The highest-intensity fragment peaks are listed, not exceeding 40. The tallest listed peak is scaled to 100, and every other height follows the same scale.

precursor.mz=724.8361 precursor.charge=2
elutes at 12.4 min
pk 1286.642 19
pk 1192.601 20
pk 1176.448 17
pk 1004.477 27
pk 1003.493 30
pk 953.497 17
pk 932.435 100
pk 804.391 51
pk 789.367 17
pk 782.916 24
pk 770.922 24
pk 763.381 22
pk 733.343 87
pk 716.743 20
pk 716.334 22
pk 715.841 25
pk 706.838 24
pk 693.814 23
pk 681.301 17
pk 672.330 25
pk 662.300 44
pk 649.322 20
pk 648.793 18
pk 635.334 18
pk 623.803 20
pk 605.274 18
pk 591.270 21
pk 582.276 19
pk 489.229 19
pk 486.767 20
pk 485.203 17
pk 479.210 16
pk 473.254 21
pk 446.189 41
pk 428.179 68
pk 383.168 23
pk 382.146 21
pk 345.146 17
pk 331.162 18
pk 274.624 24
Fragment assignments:
y5: 591.27
y6: 662.30
y7: 733.34
y8: 804.39
y9: 932.44
y10: 1003.49
b5: 446.19
b8: 716.33
b5-H2O: 428.18
parent-H2O++: 715.84
internal ATSA: 331.16
Leading candidate: DATSAAQAAAESAER (0.90)
Molecular formula: C56H93N19O26
Calculated monoisotopic mass: 1447.6539 Da
Explained intensity: 46%
Bond coverage: 6 of 14
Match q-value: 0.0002
Observed mass: 1447.658 Da
Order taken from the database: D1-A5, E11-R15

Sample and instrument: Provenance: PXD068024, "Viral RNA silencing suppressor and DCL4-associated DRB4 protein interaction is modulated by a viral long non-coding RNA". The sample originates from Nicotiana benthamiana. Sample details: material: leaf; treatment: TurboID-EYFP-p14 (bait); extract: streptavidin enrichment of biotinylated proteins; dose: 200 µM biotin; time: 40 h post-infiltration plus 6 h biotin; method: timsTOF Pro 2, DDA. The sample was digested using trypsin.